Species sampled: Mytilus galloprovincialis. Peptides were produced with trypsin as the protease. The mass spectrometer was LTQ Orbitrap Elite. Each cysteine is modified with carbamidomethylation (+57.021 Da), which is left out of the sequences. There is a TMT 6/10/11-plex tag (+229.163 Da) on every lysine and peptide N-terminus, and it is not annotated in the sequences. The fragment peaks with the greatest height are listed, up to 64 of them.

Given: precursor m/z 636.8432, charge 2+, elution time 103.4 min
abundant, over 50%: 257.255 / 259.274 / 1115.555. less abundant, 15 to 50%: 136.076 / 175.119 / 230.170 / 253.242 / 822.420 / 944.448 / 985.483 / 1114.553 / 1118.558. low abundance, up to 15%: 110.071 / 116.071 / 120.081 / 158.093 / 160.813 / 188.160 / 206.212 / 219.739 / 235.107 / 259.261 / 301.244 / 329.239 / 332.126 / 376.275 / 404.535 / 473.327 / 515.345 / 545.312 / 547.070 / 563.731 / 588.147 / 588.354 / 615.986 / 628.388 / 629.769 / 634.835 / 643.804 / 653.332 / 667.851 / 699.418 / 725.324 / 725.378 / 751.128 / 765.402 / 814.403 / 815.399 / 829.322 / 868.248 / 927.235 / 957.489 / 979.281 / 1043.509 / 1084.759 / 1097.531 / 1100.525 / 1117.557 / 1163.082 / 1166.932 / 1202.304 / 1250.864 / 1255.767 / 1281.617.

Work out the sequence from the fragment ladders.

The precursor ion at m/z 636.8432 carries charge 2+, so its neutral mass is 1271.672 Da.

y ladder, starting at 19.018 for water plus a proton, read from the C-terminus:
y1 175.119: +156.101 = R
y 815.399: +640.280 = residues not identified by this step
y 944.448: +129.049 = E
Going from the last y ion to the whole peptide (MH+): 328.23 = V with the terminal +229.16

Take a proton (1.007) as the start and read the b series from the N-terminus:
b1 329.239: +328.232 = V with the terminal +229.16
b3 545.312: +216.073 = perhaps D + T, or E + S (order unknown)
b5 765.402: +220.090 = perhaps G + Y (order unknown)
b6 822.420: +57.018 = G
b7 985.483: +163.063 = Y
From: last b ion; to: whole peptide (MH+ - H2O); difference: 269.19 = perhaps L/I + R (order unknown)

The complement of y 815.399 lies 87.02 from b 545.312: S
The complement of y 175.119 lies 113.08 from b 985.483: L/I

Combined: VES[gap 220.090]GYLR. These steps give only the mass of each gap. Each L may be isoleucine.

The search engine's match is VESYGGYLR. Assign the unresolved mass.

Gap 220.090 -> YG (220.085)
Total: 1271.671 Da calculated, 1271.672 Da from the precursor.

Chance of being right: 0.99
Annotated peaks: 136.076 immonium Y; 158.093 y1-NH3; 175.119 y1; 230.170 whole tag; 301.244 a1; 329.239 b1; 545.312 b3; 765.402 b5; 815.399 y7; 822.420 b6; 944.448 y8; 957.489 a7; 985.483 b7